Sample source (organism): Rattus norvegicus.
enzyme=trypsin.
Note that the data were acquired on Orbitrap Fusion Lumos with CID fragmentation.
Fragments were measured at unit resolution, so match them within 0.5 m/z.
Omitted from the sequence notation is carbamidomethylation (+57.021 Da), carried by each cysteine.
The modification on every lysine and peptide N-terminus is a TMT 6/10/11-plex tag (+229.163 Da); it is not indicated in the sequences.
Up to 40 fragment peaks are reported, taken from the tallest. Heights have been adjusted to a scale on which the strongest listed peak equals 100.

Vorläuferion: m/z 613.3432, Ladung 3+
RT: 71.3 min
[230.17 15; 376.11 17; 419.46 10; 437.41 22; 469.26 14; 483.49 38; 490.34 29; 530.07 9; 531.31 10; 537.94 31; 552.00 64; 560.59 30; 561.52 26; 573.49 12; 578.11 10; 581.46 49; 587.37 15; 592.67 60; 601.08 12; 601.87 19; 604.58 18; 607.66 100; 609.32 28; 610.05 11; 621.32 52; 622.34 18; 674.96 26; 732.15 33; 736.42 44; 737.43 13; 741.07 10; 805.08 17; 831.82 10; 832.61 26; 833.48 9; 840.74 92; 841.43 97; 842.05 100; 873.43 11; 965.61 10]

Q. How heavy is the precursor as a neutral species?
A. 1837.008 Da, from (m/z − 1.00728) × 3.

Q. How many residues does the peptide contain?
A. Number of residues: 9.

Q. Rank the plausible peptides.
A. KYSQHDMNK
Confidence: high

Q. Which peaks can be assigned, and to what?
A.
- 376.11: y1 or b2^2
- 419.46: b3^2
- 437.41: y5^2
- 483.49: b4^2
- 490.34: y2
- 552.00: b5^2
- 587.37: b1
- 607.66: prec-18^3
- 609.32: b6^2
- 621.32: y3
- 622.34: y3 M+1
- 674.96: b7^2
- 732.15: b8^2
- 736.42: y4
- 737.43: y4 M+1
- 873.43: y5
- 965.61: b4

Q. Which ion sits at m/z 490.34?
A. Peak at m/z 490.34, assigned y2: the last 2 residues (NK), charge 1+.

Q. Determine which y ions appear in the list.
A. y2, y3, y4 and y5.